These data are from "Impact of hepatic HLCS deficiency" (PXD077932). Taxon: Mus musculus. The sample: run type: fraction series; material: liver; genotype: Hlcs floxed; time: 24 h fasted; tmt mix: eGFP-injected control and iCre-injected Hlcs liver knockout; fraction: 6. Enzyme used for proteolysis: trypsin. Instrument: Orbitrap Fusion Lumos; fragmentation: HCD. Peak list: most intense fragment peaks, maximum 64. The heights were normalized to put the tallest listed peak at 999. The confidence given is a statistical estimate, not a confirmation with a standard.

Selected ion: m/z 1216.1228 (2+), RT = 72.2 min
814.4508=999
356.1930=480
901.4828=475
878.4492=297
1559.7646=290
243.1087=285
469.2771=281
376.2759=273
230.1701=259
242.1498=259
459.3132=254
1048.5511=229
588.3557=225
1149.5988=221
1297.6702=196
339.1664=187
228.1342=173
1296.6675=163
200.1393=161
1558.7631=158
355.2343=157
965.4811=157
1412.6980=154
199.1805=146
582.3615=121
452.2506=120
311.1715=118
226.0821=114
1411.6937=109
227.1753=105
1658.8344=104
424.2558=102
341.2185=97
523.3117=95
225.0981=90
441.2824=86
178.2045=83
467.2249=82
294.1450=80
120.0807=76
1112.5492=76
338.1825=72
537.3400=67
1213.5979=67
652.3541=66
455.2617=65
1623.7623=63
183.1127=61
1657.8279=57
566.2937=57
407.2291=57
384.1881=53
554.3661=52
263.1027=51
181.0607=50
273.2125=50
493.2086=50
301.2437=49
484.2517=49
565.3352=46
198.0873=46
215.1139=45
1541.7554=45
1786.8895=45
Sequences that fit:
- ILQNIQVFDFTFSPEEM(+15.99)K(+229.16) | very strong, 99%
Explained intensity: 72%; Bond coverage: 11 of 17; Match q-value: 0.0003; Order taken from the database: Q6-F10, P14-E15
Identified fragments:
120.0807  immonium F
199.1805  a2
227.1753  b2
230.1701  intact tag
341.2185  internal IQV
355.2343  b3
356.1930  internal LQN
376.2759  y1
441.2824  a4
452.2506  b4-17
455.2617  internal NIQV
459.3132  y2-64
469.2771  b4
484.2517  internal QNIQ
523.3117  y2
554.3661  a5
565.3352  b5-17
582.3615  b5
588.3557  y3-64
652.3541  y3
814.4508  y5-64
878.4492  y5
901.4828  y6-64
965.4811  y6
1048.5511  y7-64
1112.5492  y7
1149.5988  y8-64
1213.5979  y8
1296.6675  y9-64
1297.6702  y9-64+i
1411.6937  y10-64
1412.6980  y10-64+i
1558.7631  y11-64
1559.7646  y11-64+i
1657.8279  y12-64
1658.8344  y12-64+i